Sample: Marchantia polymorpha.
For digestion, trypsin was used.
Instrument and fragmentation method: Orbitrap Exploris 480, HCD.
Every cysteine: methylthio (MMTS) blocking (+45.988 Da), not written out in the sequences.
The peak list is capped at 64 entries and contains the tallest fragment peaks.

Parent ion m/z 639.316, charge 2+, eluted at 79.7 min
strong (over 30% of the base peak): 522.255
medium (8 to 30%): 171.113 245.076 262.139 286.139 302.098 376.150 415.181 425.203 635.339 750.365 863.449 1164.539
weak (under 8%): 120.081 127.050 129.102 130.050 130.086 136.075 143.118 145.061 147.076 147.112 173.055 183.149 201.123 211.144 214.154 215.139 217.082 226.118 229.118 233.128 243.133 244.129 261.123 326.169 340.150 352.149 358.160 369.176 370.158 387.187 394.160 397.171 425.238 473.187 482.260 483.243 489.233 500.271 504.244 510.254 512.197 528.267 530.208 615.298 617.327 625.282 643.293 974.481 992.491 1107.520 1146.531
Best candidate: LGDELDIPYDK
Estimated probability: 99%
Modified residues: none; Calculated mass: 1276.6187 Da; Explained intensity: 91%; Bonds covered: 10 of 10; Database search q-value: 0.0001; Protein: ABC transporter domain-containing protein (AXG93_2121s1060, A0A176WCN8); Taxon: Marchantia polymorpha; Order not shown by the fragments: none
Peak assignments:
  129.102 y1-H2O+
  130.086 y1-NH3+
  136.075 immonium Y
  143.118 a2+
  145.061 internal GD-CO
  147.112 y1+
  171.113 b2+
  173.055 internal GD
  183.149 internal IP-CO
  201.123 internal LD-CO
  211.144 internal IP
  215.139 internal EL-CO
  217.082 internal DE-CO
  229.118 internal LD
  233.128 internal PY-CO
  243.133 internal EL
  244.129 y2-H2O+
  245.076 internal DE
  261.123 internal PY
  262.139 y2+
  286.139 b3+
  302.098 internal GDE
  326.169 internal DIP
  340.150 internal DEL-H2O
  358.160 internal DEL
  376.150 internal PYD
  387.187 a4+
  397.171 b4-H2O+
  415.181 b4+
  425.203 y3+
  473.187 internal DELD
  489.233 internal DIPY
  500.271 a5+
  504.244 y4-H2O+
  510.254 b5-H2O+
  522.255 y4+
  528.267 b5+
  615.298 a6+
  617.327 y5-H2O+
  625.282 b6-H2O+
  635.339 y5+
  643.293 b6+
  750.365 y6+
  863.449 y7+
  974.481 y8-H2O+
  992.491 y8+
  1107.520 y9+
  1146.531 y10-H2O+
  1164.539 y10+